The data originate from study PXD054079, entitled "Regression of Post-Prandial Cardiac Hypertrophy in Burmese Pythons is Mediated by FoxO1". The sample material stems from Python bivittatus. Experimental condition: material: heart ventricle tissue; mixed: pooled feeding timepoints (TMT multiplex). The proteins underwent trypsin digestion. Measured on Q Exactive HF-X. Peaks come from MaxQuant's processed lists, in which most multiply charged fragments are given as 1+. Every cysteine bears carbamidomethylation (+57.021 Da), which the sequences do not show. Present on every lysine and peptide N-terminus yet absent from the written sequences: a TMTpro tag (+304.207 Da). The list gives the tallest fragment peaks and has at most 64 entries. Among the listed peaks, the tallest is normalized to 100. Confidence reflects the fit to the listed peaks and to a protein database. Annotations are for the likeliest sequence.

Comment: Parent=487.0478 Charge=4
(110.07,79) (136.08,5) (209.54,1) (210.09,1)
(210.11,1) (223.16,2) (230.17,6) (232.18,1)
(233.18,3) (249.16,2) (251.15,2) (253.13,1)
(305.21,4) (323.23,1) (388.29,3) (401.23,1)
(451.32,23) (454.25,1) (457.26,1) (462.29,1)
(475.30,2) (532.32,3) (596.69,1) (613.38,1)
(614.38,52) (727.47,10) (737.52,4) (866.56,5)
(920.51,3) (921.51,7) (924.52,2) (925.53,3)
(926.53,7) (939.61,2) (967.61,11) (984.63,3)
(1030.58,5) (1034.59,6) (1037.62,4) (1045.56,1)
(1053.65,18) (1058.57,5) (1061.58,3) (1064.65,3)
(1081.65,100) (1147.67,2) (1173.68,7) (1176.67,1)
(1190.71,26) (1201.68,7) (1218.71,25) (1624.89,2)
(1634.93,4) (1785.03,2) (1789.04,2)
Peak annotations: 1081.65 = b4; 110.07 = imm H; 614.38 = y2; 1190.71 = a5; 1218.71 = b5; 451.32 = y1; 1053.65 = a4; 967.61 = b3; 727.47 = y3; 1201.68 = b5-NH3; 866.56 = b2; 136.08 = imm Y; 305.21 = tag ion; 737.52 = b1; 532.32 = b4-H2O++; 223.16 = int(HL-CO); 475.30 = b3-H2O++; 251.15 = int(HL); 939.61 = a3
Call: KETNHLYK
Estimated confidence: 99%
Modified residues: only the fixed ones; Precursor mass error: +0.3 ppm; Matched intensity: 79%; From protein: LOW QUALITY PROTEIN: protein NipSnap homolog 1 (NIPSNAP1, A0A9F3QUH8); Protein positions: 28-35; Species: Python bivittatus